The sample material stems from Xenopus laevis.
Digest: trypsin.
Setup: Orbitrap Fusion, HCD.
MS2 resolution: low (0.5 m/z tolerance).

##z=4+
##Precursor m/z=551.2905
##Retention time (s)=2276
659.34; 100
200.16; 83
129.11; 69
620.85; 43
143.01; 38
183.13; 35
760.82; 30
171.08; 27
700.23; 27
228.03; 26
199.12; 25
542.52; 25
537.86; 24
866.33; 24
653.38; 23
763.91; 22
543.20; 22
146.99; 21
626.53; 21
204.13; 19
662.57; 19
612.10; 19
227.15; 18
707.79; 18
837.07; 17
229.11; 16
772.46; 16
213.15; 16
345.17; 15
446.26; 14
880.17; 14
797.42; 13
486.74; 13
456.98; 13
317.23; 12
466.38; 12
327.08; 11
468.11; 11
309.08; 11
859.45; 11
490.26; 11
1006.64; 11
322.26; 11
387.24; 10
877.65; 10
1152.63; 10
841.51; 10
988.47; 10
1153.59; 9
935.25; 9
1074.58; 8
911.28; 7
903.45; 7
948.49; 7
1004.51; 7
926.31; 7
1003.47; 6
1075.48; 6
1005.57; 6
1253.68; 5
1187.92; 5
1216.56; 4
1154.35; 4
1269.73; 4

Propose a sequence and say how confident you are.
  NLDTSKENLIAHYKEELGK | 99%

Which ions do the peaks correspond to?
129.11 [y1-H2O]; 146.99 [y1]; 200.16 [a2]; 204.13 [y2]; 228.03 [b2]; 317.23 [y3]; 446.26 [y4]; 537.86 [y9 2+]; 543.20 [b14 3+]; 620.85 [y16 3+]; 659.34 [b6]; 707.79 [y12 2+]; 772.46 [y13 2+]; 866.33 [y7]; 880.17 [y15 2+]; 988.47 [y17 2+]; 1003.47 [y8]; 1074.58 [y9]; 1075.48 [y9 M+1]

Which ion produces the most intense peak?
The annotation at m/z 659.34 is b6, which stands for the first 6 residues (NLDTSK), charge 1+.

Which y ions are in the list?
y1, y2, y3, y4, y7, y8, y9, y12, y13, y15, y16 and y17.